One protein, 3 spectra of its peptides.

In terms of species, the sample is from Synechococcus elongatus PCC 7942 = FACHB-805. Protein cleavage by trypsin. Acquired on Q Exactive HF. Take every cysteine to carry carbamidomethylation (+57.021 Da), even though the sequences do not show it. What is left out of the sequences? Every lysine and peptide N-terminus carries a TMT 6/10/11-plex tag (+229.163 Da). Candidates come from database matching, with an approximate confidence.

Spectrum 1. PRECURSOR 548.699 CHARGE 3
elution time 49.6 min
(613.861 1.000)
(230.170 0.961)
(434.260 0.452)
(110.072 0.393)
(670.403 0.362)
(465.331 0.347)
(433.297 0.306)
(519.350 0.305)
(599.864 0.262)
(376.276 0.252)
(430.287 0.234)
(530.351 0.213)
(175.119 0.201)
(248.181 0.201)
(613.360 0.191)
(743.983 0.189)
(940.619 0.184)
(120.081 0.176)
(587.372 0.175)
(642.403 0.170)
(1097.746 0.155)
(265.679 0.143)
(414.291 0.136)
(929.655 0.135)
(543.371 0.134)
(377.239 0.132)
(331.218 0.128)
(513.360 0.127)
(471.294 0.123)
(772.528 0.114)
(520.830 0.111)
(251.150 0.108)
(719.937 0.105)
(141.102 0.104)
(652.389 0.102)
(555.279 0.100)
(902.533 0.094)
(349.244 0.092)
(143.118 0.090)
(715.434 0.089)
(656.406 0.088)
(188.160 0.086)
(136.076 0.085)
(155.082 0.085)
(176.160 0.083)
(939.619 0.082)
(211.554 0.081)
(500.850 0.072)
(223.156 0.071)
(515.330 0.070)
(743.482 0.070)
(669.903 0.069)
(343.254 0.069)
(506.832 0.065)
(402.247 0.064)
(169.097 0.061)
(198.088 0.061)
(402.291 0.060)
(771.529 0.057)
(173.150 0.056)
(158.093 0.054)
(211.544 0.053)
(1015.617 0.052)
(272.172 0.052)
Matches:
#1 FGIPAPVKK (confident, 99%)
Peaks accounted for:
- imm F, 120.081
- cleaved tag, 230.170
- a1, 349.244
- y1, 376.276
- b1, 377.239
- b2, 434.260
- y4++, 465.331
- y5++, 500.850
- a3, 519.350
- b5, 715.434
- y4, 929.655
- y6, 1097.746
Another precursor seems to contribute: TVINTGPAGGQTVYHLHIHLLGGR, 5+, precursor 548.91. Ions: y1 175.119, y4 402.247, b2 430.287, y5 515.330, b3 543.371, y6 652.389, y8 902.533, y9 1015.617

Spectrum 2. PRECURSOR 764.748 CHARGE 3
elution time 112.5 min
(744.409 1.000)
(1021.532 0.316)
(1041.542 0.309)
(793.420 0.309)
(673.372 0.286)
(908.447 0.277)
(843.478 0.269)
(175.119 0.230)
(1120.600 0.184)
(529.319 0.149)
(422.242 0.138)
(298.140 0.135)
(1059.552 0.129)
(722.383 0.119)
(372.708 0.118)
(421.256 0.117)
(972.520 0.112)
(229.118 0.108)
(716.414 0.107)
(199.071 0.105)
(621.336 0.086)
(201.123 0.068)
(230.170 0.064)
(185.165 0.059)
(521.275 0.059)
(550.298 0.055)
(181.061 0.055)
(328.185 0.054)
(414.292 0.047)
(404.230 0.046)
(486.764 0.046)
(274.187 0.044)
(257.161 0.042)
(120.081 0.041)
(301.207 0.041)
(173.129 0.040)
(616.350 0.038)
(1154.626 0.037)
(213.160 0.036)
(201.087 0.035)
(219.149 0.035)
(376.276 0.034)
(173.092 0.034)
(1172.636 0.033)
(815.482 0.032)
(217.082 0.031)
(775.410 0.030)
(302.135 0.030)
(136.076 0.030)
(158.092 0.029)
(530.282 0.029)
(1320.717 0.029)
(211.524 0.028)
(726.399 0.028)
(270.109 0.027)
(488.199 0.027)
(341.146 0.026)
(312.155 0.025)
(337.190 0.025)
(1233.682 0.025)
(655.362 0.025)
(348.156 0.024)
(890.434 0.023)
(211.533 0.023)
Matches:
#1 ALDSGAVESLVIDATAEFVR (confident, 99%)
Peaks accounted for:
- imm F, 120.081
- y1-NH3, 158.092
- internal AT, 173.092
- internal SL-CO, 173.129
- y1, 175.119
- internal LV-CO, 185.165
- internal ES-H2O, 199.071
- internal AE, 201.087
- internal SL, 201.123
- internal LV, 213.160
- internal ES, 217.082
- internal LD, 229.118
- cleaved tag, 230.170
- y2-NH3, 257.161
- y2, 274.187
- b1, 301.207
- internal TAE, 302.135
- internal VID, 328.185
- internal AEF, 348.156
- y3-NH3, 404.230
- b2, 414.292
- y3, 421.256
- b3, 529.319
- y4, 550.298
- b4, 616.350
- y5, 621.336
- b5-H2O, 655.362
- b5, 673.372
- a6, 716.414
- y6, 722.383
- b6-H2O, 726.399
- b6, 744.409
- y7-H2O, 775.410
- y7, 793.420
- a7, 815.482
- b7, 843.478
- y8-H2O, 890.434
- y8, 908.447
- b8, 972.520
- y9, 1021.532
- b9-H2O, 1041.542
- b9, 1059.552
- y10, 1120.600
- b10-H2O, 1154.626
- b10, 1172.636
- y11, 1233.682
- y12, 1320.717

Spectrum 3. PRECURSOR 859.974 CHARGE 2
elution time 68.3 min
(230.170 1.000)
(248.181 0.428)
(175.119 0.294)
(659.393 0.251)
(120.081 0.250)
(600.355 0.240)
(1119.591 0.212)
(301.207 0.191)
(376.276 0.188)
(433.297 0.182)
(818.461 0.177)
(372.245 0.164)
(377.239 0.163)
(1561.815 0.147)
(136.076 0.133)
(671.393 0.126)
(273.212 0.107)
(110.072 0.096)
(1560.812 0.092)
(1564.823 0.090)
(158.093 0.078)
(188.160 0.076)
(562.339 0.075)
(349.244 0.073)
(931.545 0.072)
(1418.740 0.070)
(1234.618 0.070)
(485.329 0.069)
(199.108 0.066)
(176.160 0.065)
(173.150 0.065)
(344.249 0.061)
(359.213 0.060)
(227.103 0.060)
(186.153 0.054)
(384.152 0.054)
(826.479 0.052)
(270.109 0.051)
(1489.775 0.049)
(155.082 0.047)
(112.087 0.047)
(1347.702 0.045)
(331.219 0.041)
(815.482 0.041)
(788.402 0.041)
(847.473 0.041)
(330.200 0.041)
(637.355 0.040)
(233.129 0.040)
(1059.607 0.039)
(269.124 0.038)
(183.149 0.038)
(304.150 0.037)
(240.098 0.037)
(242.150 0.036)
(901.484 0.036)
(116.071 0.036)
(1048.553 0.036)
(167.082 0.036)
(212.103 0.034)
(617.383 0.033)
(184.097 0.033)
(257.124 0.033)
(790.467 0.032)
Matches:
#1 AALDAFIQQTQQR (confident, 99%)
Peaks accounted for:
- imm R-NH3, 112.087
- imm F, 120.081
- y1-NH3, 158.093
- y1, 175.119
- cleaved tag, 230.170
- a1, 273.212
- b1, 301.207
- a2, 344.249
- b2, 372.245
- b3, 485.329
- b4, 600.355
- b5, 671.393
- y6, 788.402
- a6, 790.467
- b6, 818.461
- y7, 901.484
- b7, 931.545
- y8, 1048.553
- b8, 1059.607
- y9, 1119.591
- y10, 1234.618
- y11, 1347.702
- y12, 1418.740

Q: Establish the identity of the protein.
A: Argininosuccinate synthase (argG, Q31SC8).

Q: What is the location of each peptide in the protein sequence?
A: ALDSGAVESLVIDATAEFVR (53-72), FGIPAPVKK (164-172), AALDAFIQQTQQR (324-336).

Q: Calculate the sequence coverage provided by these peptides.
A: In residues: 42 of 400, or 10%.